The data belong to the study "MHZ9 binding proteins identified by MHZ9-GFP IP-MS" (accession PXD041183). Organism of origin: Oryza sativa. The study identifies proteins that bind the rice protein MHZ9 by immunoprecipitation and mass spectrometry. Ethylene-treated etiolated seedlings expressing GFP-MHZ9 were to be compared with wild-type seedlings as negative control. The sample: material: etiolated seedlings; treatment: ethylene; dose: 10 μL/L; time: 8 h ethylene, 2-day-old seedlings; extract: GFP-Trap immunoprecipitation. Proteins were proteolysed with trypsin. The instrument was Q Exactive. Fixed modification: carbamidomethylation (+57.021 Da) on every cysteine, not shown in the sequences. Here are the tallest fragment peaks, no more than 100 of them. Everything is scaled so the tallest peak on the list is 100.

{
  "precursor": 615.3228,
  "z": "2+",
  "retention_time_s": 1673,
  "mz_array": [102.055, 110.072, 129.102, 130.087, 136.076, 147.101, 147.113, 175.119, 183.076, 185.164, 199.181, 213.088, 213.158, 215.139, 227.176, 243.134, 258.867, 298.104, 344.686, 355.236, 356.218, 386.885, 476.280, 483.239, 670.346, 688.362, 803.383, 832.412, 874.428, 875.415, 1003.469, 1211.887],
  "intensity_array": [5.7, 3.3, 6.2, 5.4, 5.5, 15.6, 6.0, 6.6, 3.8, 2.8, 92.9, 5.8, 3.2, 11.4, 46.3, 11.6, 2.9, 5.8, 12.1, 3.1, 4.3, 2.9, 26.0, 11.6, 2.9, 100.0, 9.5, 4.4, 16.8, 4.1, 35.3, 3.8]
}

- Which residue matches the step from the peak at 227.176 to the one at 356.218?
  Observed 129.042, residue mass 129.043, matched to glutamate (E).

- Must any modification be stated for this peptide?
  No, there is none to report.

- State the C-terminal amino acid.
  Arginine, R.

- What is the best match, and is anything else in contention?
  LLEADPDTTVR [99%]

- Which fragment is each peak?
  175.12  y1
476.28  y4
688.36  y6
344.69  y6^2
803.38  y7
874.43  y8
1003.47  y9
227.18  b2
356.22  b3
670.35  y6-H2O
199.18  a2
213.09  int DP
215.14  int LE-CO
243.13  int LE
102.06  immonium E

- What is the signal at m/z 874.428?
  m/z 874.428 is assigned as y8, that is, the last 8 residues (ADPDTTVR), charge 1+.

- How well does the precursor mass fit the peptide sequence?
  With a calculated m/z of 615.3222, the error comes to +0.9 ppm.

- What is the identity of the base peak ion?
  That's y6 at m/z 688.362, in other words the last 6 residues (PDTTVR), charge 1+.